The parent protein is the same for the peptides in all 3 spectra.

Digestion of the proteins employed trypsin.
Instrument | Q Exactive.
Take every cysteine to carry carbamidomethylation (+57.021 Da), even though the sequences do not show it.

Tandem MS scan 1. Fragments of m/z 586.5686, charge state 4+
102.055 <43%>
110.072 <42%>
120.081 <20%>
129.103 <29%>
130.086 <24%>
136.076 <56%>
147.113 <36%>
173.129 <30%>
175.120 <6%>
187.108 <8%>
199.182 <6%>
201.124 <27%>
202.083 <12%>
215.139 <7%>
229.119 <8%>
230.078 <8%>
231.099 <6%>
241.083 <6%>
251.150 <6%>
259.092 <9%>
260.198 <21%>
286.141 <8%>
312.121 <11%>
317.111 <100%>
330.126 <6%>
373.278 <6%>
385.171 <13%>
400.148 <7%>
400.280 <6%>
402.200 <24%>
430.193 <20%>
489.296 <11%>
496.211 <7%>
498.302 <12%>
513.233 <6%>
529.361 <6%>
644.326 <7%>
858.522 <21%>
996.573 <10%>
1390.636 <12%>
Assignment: SNDIITVEEAYLHSIEGVIIK
Estimated probability: 99%
Labelled peaks: immonium E = 102.055, immonium H = 110.072, y1-18 = 129.103, y1-17 = 130.086, immonium Y = 136.076, y1 = 147.113, int TV-28 = 173.129, int TV = 201.124, b2 = 202.083, int IT = 215.139, int DI = 229.119, int ND = 230.078, int EE-28 = 231.099, int EE-18 = 241.083, int LH = 251.150, int EE = 259.092, y2 = 260.198, int EGV = 286.141, b3 = 317.111, y3 = 373.278, a4 = 402.200, b4 = 430.193, y9-18(2+) = 489.296, y9(2+) = 498.302, b6 = 644.326, y8 = 858.522

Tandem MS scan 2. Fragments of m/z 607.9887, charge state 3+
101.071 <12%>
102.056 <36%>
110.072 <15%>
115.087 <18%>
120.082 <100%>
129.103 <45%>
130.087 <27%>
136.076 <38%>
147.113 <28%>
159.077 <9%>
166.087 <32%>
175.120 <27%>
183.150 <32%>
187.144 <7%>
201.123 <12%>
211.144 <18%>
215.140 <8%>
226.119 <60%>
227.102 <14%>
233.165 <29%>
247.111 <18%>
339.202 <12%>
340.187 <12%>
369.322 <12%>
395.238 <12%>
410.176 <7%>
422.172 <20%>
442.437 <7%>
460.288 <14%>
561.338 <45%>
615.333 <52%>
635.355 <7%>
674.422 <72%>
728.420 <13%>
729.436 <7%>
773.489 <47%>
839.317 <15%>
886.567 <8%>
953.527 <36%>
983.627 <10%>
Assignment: VM[Oxidation]YADNEPLVITTAIR
Estimated probability: 99%
Labelled peaks: immonium E = 102.056, immonium Y = 136.076, y1 = 175.120, b2 = 247.111, int EPL = 340.187, b3 = 410.176, y4 = 460.288, y5 = 561.338, y6 = 674.422, y7 = 773.489, b7 = 839.317, y8 = 886.567, y9 = 983.627

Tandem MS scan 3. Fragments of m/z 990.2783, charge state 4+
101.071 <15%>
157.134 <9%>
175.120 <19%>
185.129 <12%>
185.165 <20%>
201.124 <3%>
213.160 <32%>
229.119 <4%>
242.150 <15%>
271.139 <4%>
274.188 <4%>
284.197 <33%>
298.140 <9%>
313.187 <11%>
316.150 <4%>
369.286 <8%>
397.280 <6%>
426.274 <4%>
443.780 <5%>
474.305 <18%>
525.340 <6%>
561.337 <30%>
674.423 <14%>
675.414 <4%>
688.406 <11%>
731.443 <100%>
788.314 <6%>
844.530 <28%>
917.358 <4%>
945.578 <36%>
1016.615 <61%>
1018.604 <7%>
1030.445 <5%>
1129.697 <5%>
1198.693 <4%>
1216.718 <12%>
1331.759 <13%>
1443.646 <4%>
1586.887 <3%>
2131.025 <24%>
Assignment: LVALQYIENAVEGGRGDSEEIQAALDSLATIGLSTVVR
Estimated probability: 99%
Labelled peaks: immonium Q = 101.071, int AL-28 = 157.134, y1 = 175.120, int AL = 185.129, a2 = 185.165, int SL = 201.124, b2 = 213.160, int VE = 229.119, int LQ = 242.150, int QAA = 271.139, y2 = 274.188, b3 = 284.197, int LDS-18 = 298.140, int ALQ = 313.187, int LDS = 316.150, a4 = 369.286, b4 = 397.280, y4 = 474.305, b5 = 525.340, y5 = 561.337, y6 = 674.423, b6 = 688.406, y7 = 731.443, y8 = 844.530, y9 = 945.578, y10 = 1016.615, y11 = 1129.697, y12 = 1216.718, y13 = 1331.759, b20 = 2131.025

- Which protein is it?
  HEAT repeat domain-containing protein (FUT82_09015, A0A0B7GSG4, Treponema phagedenis).

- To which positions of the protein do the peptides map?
  SNDIITVEEAYLHSIEGVIIK (36-56), LVALQYIENAVEGGRGDSEEIQAALDSLATIGLSTVVR (68-105), VMYADNEPLVITTAIR (140-155).

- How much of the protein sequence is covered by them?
  The covered part amounts to 75 of 242 residues (31%).